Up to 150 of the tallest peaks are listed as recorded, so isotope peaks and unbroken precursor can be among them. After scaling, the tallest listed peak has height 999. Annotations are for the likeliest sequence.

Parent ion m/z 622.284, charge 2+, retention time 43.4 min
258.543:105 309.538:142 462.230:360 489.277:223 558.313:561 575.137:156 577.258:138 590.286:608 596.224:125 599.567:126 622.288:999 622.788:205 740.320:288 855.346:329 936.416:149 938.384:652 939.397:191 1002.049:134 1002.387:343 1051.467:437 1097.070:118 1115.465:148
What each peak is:
- y4, 462.230
- y5, 577.258
- prec-CH4SO 2+, 590.286
- prec 2+, 622.288
- prec 2+ isotope, 622.788
- y6, 740.320
- y7, 855.346
- y8-CH4SO, 938.384
- y8, 1002.387
- y9-CH4SO, 1051.467
- y9, 1115.465
Likeliest peptide: KLM(+15.99)DYDEASR
Posterior probability: 99%
Formula: C51H82N14O20S
Theoretical neutral mass: 1242.5551 Da
Bonds covered: 6 of 9
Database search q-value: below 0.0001
Organism: Chlorobaculum tepidum
Measured neutral mass: 1242.553 Da

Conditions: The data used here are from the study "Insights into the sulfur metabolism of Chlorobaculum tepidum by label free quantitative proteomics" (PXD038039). Material from Chlorobaculum tepidum TLS was analysed. Sample details: material: whole cell lysate; time: 20 hours post incubation. The enzyme used for digestion was trypsin. Fragmentation = HCD.